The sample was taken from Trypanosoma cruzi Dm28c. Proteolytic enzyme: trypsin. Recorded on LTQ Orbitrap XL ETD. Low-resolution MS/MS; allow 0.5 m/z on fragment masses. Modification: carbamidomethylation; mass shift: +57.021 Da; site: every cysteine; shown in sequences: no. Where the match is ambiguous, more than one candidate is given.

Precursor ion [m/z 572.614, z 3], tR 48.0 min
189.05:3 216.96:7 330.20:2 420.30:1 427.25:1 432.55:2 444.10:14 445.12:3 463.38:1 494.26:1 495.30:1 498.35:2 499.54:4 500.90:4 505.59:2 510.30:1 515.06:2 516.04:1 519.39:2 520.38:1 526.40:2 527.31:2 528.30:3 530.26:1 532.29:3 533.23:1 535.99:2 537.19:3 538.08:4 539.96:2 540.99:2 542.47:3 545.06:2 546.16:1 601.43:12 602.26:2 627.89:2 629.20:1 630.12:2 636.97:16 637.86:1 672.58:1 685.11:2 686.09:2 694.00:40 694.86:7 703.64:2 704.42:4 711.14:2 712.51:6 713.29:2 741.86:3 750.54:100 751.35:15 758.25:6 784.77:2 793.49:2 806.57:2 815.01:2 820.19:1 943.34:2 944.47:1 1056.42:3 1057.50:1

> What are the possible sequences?
SELNAGFYFKDPAEK - 0.99

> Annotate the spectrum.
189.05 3 a2
216.96 7 b2
330.20 2 unassigned
420.30 1 unassigned
427.25 1 unassigned
432.55 2 unassigned
444.10 14 y4 or b4
445.12 3 unassigned
463.38 1 unassigned
494.26 1 unassigned
495.30 1 unassigned
498.35 2 unassigned
499.54 4 unassigned
500.90 4 unassigned
505.59 2 unassigned
510.30 1 unassigned
515.06 2 unassigned
516.04 1 unassigned
519.39 2 unassigned
520.38 1 unassigned
526.40 2 unassigned
527.31 2 unassigned
528.30 3 unassigned
530.26 1 unassigned
532.29 3 unassigned
533.23 1 unassigned
535.99 2 unassigned
537.19 3 unassigned
538.08 4 unassigned
539.96 2 unassigned
540.99 2 unassigned
542.47 3 unassigned
545.06 2 unassigned
546.16 1 unassigned
601.43 12 y10(2+)
602.26 2 unassigned
627.89 2 unassigned
629.20 1 unassigned
630.12 2 unassigned
636.97 16 y11(2+) or b11(2+)
637.86 1 unassigned
672.58 1 unassigned
685.11 2 unassigned
686.09 2 unassigned
694.00 40 y12(2+)
694.86 7 unassigned
703.64 2 unassigned
704.42 4 unassigned
711.14 2 unassigned
712.51 6 unassigned
713.29 2 unassigned
741.86 3 unassigned
750.54 100 y13(2+)
751.35 15 unassigned
758.25 6 unassigned
784.77 2 unassigned
793.49 2 unassigned
806.57 2 unassigned
815.01 2 unassigned
820.19 1 unassigned
943.34 2 unassigned
944.47 1 unassigned
1056.42 3 unassigned
1057.50 1 unassigned

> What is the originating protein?
Chaperonin alpha subunit (TCDM_04101, V5B209), residues 222 to 236.